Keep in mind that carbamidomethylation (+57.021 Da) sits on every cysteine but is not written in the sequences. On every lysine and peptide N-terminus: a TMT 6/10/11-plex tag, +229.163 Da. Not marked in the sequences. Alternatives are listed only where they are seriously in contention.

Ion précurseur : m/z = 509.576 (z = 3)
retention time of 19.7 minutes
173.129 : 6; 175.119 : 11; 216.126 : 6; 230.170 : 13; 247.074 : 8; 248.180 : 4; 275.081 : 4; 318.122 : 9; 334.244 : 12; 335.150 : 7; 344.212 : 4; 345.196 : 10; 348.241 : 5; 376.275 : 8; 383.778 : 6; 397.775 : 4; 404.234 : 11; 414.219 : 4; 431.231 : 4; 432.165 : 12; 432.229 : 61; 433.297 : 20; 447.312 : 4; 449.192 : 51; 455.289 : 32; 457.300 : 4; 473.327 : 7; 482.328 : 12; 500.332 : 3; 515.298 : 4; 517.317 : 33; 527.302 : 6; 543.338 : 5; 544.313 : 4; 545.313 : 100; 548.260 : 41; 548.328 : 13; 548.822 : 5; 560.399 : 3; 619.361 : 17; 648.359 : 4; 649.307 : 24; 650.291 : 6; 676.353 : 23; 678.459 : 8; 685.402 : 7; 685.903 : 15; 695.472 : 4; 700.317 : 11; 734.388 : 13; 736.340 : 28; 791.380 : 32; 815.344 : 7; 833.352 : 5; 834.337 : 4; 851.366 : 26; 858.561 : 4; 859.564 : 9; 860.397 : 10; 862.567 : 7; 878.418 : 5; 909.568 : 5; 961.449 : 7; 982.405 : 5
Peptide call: DSIMDSTVNCR
How sure: 0.99
Chemical formula: C57[13C]4H104N17[15N]O23S2; Calculated monoisotopic mass: 1525.7068 Da; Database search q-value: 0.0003
Peak annotations: 175.119: y1 | 335.150: y2 | 449.192: y3 | 548.260: y4 | 649.307: y5 | 736.340: y6 | 851.366: y7 | 982.405: y8 | 345.196: b1 | 432.229: b2 | 545.313: b3 | 676.353: b4 | 791.380: b5 | 878.418: b6 | 318.122: y2-17 | 432.165: y3-17 | 833.352: y7-18 | 834.337: y7-17 | 414.219: b2-18 | 527.302: b3-18 | 860.397: b6-18 | 961.449: b7-18 | 404.234: a2 | 517.317: a3 | 648.359: a4 | 247.074: int. MD | 275.081: int. NC | 230.170: tag ion
Further peaks fit a co-eluting peptide: RLPVVDADGK (3+), giving 376.275: y1 | 433.297: y2 | 548.328: y3 | 619.361: y4 | 695.472: b4 | 734.388: y5 | 909.568: b6

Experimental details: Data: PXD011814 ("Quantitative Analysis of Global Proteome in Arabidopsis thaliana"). The material is from Arabidopsis thaliana. The sample: material: seedling. Proteins were cut into peptides with trypsin. These are HCD spectra acquired on Q Exactive.